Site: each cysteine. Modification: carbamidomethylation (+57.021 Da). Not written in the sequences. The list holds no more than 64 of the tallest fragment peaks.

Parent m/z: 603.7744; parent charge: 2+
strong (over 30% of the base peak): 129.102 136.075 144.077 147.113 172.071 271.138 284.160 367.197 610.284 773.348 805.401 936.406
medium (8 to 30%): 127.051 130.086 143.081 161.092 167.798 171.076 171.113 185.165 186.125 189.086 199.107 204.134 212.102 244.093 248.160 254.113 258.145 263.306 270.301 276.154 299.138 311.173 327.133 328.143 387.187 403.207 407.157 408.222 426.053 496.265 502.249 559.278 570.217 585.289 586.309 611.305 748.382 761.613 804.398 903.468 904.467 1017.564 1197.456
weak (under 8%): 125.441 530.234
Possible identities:
* NGVYYNEYGK (0.99)
Calculated monoisotopic mass: 1205.5353 Da | Intensity explained: 52% | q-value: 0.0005 | Neutral mass: 1205.534 Da
Peak labels:
mz,ion
129.102,y1-H2O
130.086,y1-NH3
136.075,imm(Y)
144.077,a2
147.113,y1
172.071,b2
186.125,y2-H2O
204.134,y2
244.093,internal NE
254.113,b3-NH3
271.138,b3
299.138,internal YY-CO
327.133,internal YY
367.197,y3
407.157,internal YNE
570.217,internal YYNE
610.284,y5
773.348,y6
936.406,y7

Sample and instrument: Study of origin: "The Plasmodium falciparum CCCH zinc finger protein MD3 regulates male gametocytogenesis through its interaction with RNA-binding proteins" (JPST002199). Sample conditions: organism: Plasmodium falciparum. Cleavage enzyme: trypsin. MS/MS fragmentation: HCD.